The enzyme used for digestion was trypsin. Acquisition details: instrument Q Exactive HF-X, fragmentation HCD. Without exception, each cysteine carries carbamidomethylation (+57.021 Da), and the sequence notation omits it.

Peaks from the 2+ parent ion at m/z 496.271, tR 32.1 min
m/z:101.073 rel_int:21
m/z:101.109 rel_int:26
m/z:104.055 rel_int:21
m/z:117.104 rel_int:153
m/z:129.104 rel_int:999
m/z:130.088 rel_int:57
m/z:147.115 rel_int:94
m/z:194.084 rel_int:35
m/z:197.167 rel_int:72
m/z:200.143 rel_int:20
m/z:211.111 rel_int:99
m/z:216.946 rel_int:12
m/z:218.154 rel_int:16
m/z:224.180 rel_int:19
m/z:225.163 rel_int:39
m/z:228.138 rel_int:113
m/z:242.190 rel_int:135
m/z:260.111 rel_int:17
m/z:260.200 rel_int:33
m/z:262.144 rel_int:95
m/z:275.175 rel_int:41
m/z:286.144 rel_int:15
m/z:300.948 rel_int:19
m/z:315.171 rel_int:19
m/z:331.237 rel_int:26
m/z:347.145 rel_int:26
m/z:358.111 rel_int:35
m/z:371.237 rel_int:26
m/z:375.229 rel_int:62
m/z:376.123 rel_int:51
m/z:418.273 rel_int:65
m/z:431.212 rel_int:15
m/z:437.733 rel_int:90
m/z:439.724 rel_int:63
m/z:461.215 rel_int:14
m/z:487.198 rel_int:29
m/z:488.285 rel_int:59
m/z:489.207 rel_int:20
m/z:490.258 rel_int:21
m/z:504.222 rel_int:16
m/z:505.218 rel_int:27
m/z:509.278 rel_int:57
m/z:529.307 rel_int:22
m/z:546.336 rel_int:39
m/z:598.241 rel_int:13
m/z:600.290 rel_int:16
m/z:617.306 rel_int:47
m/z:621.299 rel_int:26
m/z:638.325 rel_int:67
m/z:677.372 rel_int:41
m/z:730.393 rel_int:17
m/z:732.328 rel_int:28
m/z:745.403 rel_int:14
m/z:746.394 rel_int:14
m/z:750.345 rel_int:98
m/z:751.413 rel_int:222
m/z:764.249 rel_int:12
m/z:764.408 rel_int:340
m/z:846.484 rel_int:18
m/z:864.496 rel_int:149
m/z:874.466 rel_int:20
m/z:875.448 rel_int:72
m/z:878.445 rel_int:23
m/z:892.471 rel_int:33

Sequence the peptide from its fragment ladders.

With m/z 496.271 and charge 2+, the precursor has a neutral mass of 990.527 Da.

y series, reading in from the C-terminus, initial value water plus a proton (19.018):
y2 262.144: +243.126 = a gap that could be D + K, or R + S
y3 375.229: +113.085 = L/I
y4 490.258: +115.029 = D
y5 621.299: +131.041 = M
y6 750.345: +129.046 = E
y7 878.445: +128.100 = K
Step from the final y ion to the whole peptide (MH+): 113.09 = L/I

b ions, from the N-terminus, starting at a proton (1.007):
b2 242.190: +241.183 = a gap that could be K + L/I
b3 371.237: +129.047 = E
b5 617.306: +246.069 = a gap that could be D + M
b6 730.393: +113.087 = L/I
Remaining mass between the last b ion and MH+ - H2O: 243.13 = a gap that could be D + K, or R + S

These steps get as far as LKEMDL<gap 243.126>, leaving the gaps open. L stands for leucine or isoleucine, which have the same mass.

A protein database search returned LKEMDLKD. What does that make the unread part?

Gap 243.126 -> KD (243.122)
The whole peptide comes to 990.506 Da, against 990.527 measured.

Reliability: 90%
Peak assignments:
101.109,imm(K)
104.055,imm(M)
224.180,b(2)-H2O+
225.163,b(2)-NH3+
242.190,b(2)+
262.144,y(2)+
371.237,b(3)+
375.229,y(3)+
431.212,y(7)-NH3++
439.724,y(7)++
490.258,y(4)+
617.306,b(5)+
621.299,y(5)+
730.393,b(6)+
732.328,y(6)-H2O+
750.345,y(6)+
878.445,y(7)+
Probably co-isolated: VQSMQSALK, 2+, precursor 496.27. Ions: y(1)+ 147.115, b(2)+ 228.138, y(2)+ 260.200, b(3)+ 315.171, y(3)+ 331.237, y(4)+ 418.273, y(5)+ 546.336, y(6)+ 677.372, y(7)+ 764.408, y(8)+ 892.471